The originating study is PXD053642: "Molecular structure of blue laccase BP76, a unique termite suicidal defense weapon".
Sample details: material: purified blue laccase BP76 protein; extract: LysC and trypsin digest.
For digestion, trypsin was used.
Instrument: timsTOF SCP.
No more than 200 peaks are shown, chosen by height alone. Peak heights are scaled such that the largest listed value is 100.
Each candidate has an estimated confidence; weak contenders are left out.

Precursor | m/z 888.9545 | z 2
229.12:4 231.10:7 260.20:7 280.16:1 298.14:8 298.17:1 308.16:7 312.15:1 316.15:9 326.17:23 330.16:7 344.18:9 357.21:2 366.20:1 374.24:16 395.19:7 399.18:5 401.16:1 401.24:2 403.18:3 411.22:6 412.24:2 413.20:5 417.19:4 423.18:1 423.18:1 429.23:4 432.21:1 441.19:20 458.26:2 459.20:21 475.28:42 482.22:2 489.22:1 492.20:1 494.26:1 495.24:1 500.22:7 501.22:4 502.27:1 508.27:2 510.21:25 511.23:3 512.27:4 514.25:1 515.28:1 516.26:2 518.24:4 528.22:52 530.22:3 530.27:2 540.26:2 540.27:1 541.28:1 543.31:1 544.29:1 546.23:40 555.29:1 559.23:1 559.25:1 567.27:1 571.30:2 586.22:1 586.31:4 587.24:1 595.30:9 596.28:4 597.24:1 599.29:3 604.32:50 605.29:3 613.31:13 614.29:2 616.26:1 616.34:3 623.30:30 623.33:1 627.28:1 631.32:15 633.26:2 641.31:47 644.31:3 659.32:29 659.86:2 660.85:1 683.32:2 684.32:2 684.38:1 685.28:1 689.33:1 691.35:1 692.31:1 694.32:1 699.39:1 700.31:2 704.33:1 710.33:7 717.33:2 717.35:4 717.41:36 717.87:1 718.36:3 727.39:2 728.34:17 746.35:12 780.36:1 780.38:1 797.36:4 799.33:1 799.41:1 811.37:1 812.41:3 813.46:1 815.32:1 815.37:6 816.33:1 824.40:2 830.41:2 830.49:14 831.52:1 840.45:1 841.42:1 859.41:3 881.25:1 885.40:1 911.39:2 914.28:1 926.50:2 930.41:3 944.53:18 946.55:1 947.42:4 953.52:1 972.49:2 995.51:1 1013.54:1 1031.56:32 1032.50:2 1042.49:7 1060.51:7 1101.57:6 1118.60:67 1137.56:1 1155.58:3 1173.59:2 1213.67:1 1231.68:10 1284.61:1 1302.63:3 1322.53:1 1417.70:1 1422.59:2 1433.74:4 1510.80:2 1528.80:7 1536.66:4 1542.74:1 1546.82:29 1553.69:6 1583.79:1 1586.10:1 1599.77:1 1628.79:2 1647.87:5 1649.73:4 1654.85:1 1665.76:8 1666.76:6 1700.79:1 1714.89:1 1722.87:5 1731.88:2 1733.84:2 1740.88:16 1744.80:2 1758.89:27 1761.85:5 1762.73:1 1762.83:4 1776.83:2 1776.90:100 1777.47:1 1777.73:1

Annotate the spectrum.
{"229.12": "LD internal", "231.10": "b2", "260.20": "y2", "298.14": "LDS-H2O internal", "312.15": "TLD-H2O internal", "316.15": "LDS internal", "326.17": "b3-H2O", "330.16": "TLD internal", "344.18": "b3", "357.21": "y3-NH3", "374.24": "y3", "403.18": "DSIS internal", "417.19": "TLDS internal", "429.23": "LDSI internal", "441.19": "b4-H2O", "458.26": "y4-NH3", "459.20": "b4", "475.28": "y4", "518.24": "a5", "528.22": "b5-H2O", "546.23": "b5", "586.31": "y5-H2O", "604.32": "y5", "616.34": "y11^2", "631.32": "a6", "641.31": "b6-H2O", "659.32": "b6", "659.86": "y12^2", "699.39": "y6-H2O", "717.41": "y6", "718.36": "a7", "728.34": "b7-H2O", "746.35": "b7", "813.46": "y7-NH3", "815.37": "b8-H2O", "830.49": "y7", "930.41": "b9-NH3", "944.53": "y8", "947.42": "b9", "1013.54": "y9-H2O", "1031.56": "y9", "1042.49": "b10-H2O", "1060.51": "b10", "1101.57": "y10-NH3", "1118.60": "y10", "1155.58": "b11-H2O", "1173.59": "b11", "1213.67": "y11-H2O", "1231.68": "y11", "1284.61": "b12-H2O", "1302.63": "b12", "1433.74": "y13", "1528.80": "y14-H2O", "1546.82": "y14", "1647.87": "y15", "1776.90": "prec"}

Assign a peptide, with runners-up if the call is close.
ETLDSISSNLLETNLK
Match confidence: near certain, 99%
Close rivals: none found

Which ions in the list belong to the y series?
y2, y3, y4, y5, y6, y7, y8, y9, y10, y11, y12, y13, y14 and y15.

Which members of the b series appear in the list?
b2, b3, b4, b5, b6, b7, b9, b10, b11 and b12.

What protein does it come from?
Laccase BP76 (A0A0S3AND7), residues 564 to 579.

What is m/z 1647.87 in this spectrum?
What appears at m/z 1647.87 is y15, namely the last 15 residues (TLDSISSNLLETNLK), charge 1+.